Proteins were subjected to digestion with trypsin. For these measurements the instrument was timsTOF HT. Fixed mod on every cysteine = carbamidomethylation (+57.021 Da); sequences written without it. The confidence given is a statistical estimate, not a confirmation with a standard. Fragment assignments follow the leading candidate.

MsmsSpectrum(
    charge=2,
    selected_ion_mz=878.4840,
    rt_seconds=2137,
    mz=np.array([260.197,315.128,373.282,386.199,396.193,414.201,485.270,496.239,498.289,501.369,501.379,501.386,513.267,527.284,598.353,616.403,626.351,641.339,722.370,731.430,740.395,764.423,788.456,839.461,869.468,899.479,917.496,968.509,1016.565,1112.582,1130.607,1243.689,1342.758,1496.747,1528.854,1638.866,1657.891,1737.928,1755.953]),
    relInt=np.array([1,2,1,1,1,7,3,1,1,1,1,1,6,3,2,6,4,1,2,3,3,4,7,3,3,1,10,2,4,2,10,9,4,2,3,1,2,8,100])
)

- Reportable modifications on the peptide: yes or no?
  Affirmative: deamidation on N11.

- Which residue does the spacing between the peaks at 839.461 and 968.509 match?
  A residue mass of 129.043, that of glutamate (E), matches the observed gap of 129.048.

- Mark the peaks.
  [(260.197, "y2 +LK"), (373.282, "y3 +I"), (501.379, "y4 +K"), (616.403, "y5 +D"), (731.430, "y6 +N[+0.9840]"), (788.456, "y7 +G"), (917.496, "y8 +E"), (1016.565, "y9 +V"), (1130.607, "y10 +N"), (1243.689, "y11 +I"), (1342.758, "y12 +V"), (764.423, "y14(2+) +GQ"), (414.201, "b4"), (513.267, "b5 +V"), (626.351, "b6 +I"), (740.395, "b7 +N"), (839.461, "b8 +V"), (968.509, "b9 +E"), (899.479, "y8-18"), (1638.866, "y15-18"), (396.193, "b4-18"), (496.239, "b5-17"), (485.270, "a5"), (598.353, "a6"), (869.468, "prec-18(2+)"), (1755.953, "prec"), (315.128, "int(EGQ)")]

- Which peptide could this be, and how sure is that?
  VEGQVINVEGN[+0.9840]DKILK
Confidence: 99%

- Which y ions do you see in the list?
  y2, y3, y4, y5, y6, y7, y8, y9, y10, y11, y12 and y14.